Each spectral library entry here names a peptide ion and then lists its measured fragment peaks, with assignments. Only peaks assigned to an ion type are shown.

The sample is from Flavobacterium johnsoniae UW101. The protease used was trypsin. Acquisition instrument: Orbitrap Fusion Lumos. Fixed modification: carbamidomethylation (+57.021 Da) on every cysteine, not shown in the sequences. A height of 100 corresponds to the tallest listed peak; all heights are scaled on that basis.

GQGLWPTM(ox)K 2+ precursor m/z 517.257
129.101 = 5 y1-H2O
143.117 = 4 GL-CO internal
147.112 = 5 y1
159.091 = 22 imm(W)
169.060 = 37 b2-NH3
171.112 = 3 GL internal
186.086 = 45 b2
225.097 = 3 b3-H2O
226.081 = 9 b3-NH3
230.149 = 6 y2-CH4SO
243.108 = 45 b3
276.135 = 4 y2-H2O
294.147 = 18 y2
328.131 = 6 PTM(ox)-H2O internal
328.196 = 12 a4
331.153 = 3 y5-NH3(2+)
331.196 = 4 y3-CH4SO
339.165 = 4 b4-NH3
346.141 = 6 PTM(ox) internal
356.191 = 5 b4
377.184 = 4 y3-H2O
385.185 = 3 WPT internal
395.194 = 13 y3
428.248 = 55 y4-CH4SO
474.236 = 19 y4-H2O
492.246 = 100 y4
514.274 = 5 a5
525.243 = 3 b5-NH3
542.269 = 5 b5
614.326 = 27 y5-CH4SO
660.313 = 8 y5-H2O
678.324 = 51 y5
727.409 = 4 y6-CH4SO
784.430 = 34 y7-CH4SO
791.407 = 4 y6
848.428 = 30 y7
Probability correct: 99%

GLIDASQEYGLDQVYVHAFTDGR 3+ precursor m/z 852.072
159.075 = 10 AS internal
171.112 = 27 b2
175.118 = 7 y1
187.070 = 8 DA internal
216.097 = 19 y4-NH3(2+)
229.117 = 24 ID internal
232.139 = 89 y2
244.091 = 33 DQ internal
258.107 = 9 QE internal
284.196 = 9 b3
286.138 = 12 GLD internal
300.154 = 11 IDA internal
345.138 = 13 SQE internal
347.165 = 9 y3
357.174 = 29 LDQ internal
399.220 = 10 b4
400.195 = 9 YVH internal
402.191 = 11 y7(2+)
448.213 = 20 y4
449.204 = 12 YGLD internal
595.280 = 33 y5
666.317 = 63 y6
704.331 = 8 y12(2+)
786.352 = 8 y7-NH3
789.387 = 11 y14(2+)
803.375 = 97 y7
902.442 = 50 y8
935.436 = 7 y16(2+)
1065.504 = 100 y9
1164.570 = 31 y10
1275.598 = 9 y11-NH3
1276.604 = 13 y11-NH3 M+1
1292.630 = 30 y11
1407.655 = 35 y12
1520.736 = 7 y13
1521.749 = 11 y13 M+1
1577.757 = 21 y14
1740.823 = 11 y15
Probability correct: 99%

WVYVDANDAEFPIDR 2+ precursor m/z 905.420
159.091 = 25 imm(W)
175.118 = 51 y1
187.071 = 5 DA internal
201.085 = 3 AE internal
235.143 = 26 VY-CO internal
258.159 = 100 a2
263.138 = 12 VY internal
273.119 = 3 y2-NH3
286.154 = 62 b2
290.145 = 9 y2
301.113 = 5 DAN internal
326.168 = 3 PID internal
378.164 = 12 YVD internal
416.138 = 5 DAND internal
449.216 = 15 b3
483.254 = 18 y4-NH3
500.280 = 44 y4
630.320 = 3 y5-NH3
647.348 = 41 y5
758.381 = 3 y6-H2O
776.391 = 10 y6
847.426 = 58 y7
962.452 = 13 y8
1059.469 = 5 y9-NH3
1076.493 = 24 y9
1130.514 = 3 y10-NH3
1147.531 = 46 y10
1244.550 = 4 y11-H2O
1245.536 = 9 y11-NH3
1262.557 = 58 y11
1361.624 = 29 y12
1524.688 = 35 y13
Probability correct: 99%